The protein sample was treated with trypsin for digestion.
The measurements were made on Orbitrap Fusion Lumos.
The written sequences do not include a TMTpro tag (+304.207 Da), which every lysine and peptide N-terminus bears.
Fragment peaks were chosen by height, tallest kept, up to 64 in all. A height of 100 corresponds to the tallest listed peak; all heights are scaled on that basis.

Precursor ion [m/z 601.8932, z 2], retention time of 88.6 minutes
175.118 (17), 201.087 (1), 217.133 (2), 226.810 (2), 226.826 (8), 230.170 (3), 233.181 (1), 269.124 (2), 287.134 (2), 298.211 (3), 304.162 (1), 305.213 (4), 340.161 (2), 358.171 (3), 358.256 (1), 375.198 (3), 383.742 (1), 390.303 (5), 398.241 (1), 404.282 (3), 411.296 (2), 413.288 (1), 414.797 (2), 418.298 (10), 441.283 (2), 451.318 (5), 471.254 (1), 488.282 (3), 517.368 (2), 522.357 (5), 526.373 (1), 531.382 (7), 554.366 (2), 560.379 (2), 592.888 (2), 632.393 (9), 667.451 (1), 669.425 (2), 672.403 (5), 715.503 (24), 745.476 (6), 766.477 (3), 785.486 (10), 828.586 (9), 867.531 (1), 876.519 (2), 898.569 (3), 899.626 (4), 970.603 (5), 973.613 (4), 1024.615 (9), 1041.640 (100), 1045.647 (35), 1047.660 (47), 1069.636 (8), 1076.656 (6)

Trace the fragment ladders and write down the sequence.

In neutral form, the 2+ precursor at m/z 601.8932 has a mass of 1201.772 Da.

y series, C-terminal end first, starting from the mass of water plus a proton (19.018):
y1 175.118: +156.100 = R
y2 304.162: +129.044 = E
y3 375.198: +71.036 = A
y4 488.282: +113.084 = L/I
y6 672.403: +184.121 = a gap that may be A + L/I (this step gives no order)
y7 785.486: +113.083 = L/I
Subtract the last y ion from the whole peptide (MH+): 417.29 = L/I with the terminal +304.21

b ions, from the N-terminus, starting at a proton (1.007):
b1 418.298: +417.291 = L/I with the terminal +304.21
b2 531.382: +113.084 = L/I
b4 715.503: +184.121 = a gap that may be A + L/I (this step gives no order)
b5 828.586: +113.083 = L/I
b6 899.626: +71.040 = A
Going from the last b ion to the whole peptide (MH+ minus water): 285.14 = a gap that may be E + R, or V + W (this step gives no order)

From these steps alone: LL(184.121 Da)LAER. Each L may be isoleucine.

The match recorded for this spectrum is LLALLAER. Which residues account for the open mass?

184.121 Da is AL, whose residues add up to 184.121.
Calculated mass 1201.772 Da; observed 1201.772 Da.

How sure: 99%
Fragment annotation:
y1: 175.118
y2: 304.162
y3: 375.198
y4: 488.282
y6: 672.403
y7: 785.486
b1: 418.298
b2: 531.382
b4: 715.503
b5: 828.586
b6: 899.626
y2-NH3: 287.134
y3-NH3: 358.171
y4-NH3: 471.254
a1: 390.303
precursor-H2O++: 592.888
int(LAL): 298.211
int(LALL): 411.296
whole tag: 305.213